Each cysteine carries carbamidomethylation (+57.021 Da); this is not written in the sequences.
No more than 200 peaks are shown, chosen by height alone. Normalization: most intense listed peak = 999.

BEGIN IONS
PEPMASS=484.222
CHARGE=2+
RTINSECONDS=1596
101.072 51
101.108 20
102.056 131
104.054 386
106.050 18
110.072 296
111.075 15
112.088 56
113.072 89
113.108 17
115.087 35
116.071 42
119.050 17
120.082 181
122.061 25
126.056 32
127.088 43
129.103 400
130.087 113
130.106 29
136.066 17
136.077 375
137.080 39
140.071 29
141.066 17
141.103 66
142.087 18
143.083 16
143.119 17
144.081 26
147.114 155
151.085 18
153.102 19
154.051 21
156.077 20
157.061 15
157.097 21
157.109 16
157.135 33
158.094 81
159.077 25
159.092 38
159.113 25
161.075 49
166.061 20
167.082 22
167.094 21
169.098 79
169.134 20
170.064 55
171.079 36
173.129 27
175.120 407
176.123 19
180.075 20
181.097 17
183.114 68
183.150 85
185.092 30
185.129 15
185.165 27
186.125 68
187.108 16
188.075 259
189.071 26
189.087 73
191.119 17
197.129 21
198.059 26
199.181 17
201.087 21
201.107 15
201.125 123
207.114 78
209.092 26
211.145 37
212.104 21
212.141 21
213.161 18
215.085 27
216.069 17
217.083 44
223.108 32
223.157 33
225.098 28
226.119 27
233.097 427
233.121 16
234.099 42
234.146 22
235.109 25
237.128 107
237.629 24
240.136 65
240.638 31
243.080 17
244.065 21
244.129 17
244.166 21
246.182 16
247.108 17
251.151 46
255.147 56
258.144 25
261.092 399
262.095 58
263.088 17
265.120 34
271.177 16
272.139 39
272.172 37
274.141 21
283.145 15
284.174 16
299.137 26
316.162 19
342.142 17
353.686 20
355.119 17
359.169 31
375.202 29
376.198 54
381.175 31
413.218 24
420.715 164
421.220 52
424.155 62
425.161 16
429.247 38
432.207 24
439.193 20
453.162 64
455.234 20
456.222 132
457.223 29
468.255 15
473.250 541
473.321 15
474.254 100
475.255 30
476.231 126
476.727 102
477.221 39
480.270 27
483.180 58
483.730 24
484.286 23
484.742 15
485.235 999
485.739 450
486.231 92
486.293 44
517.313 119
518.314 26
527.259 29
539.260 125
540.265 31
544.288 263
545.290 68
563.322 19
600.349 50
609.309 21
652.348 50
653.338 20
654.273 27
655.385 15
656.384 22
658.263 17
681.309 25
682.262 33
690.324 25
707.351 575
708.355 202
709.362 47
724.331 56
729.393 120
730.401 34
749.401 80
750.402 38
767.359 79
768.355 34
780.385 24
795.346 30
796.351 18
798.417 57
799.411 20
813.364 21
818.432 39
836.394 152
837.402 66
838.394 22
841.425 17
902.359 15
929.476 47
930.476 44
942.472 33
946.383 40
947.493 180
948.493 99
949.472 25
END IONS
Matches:
1. MEYAPSNR - very high, 99%
Formula: C40H62N12O14S; Intensity explained: 40%; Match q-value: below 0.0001; From protein: 1-phosphatidylinositol 4-kinase (STT4, A0A1D8PTE0); Location: 1191-1198; Neutral mass: 966.429 Da
What each peak is: 102.056 = imm(E), 104.054 = imm(M), 112.088 = imm(R-17), 136.077 = imm(Y), 137.080 = imm(Y)+i, 141.103 = internal AP-28, 157.097 = internal PS-28, 157.109 = y_1-18, 158.094 = y_1-17, 167.082 = internal PS-18, 169.098 = internal AP, 175.120 = y_1, 176.123 = y_1+i, 185.092 = internal PS, 207.114 = internal YA-28, 233.097 = a_2, 234.099 = a_2+i, 235.109 = internal YA, 237.128 = y_4^2, 237.629 = y_4^2+i, 243.080 = b_2-18, 261.092 = b_2, 262.095 = b_2+i, 272.139 = y_2-17, 299.137 = internal PSN, 359.169 = y_3-17, 376.198 = y_3, 424.155 = b_3, 425.161 = b_3+i, 455.234 = y_4-18, 456.222 = y_4-17, 457.223 = y_4-17+i, 473.250 = y_4, 474.254 = y_4+i, 475.255 = y_4+2i, 527.259 = y_5-17, 544.288 = y_5, 545.290 = y_5+i, 690.324 = y_6-17, 707.351 = y_6, 708.355 = y_6+i, 709.362 = y_6+2i, 836.394 = y_7, 837.402 = y_7+i

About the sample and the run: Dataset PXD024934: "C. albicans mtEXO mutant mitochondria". The sample originates from Candida albicans. Peptides were generated by digestion with trypsin. Acquisition details: instrument LTQ Orbitrap Elite, fragmentation HCD.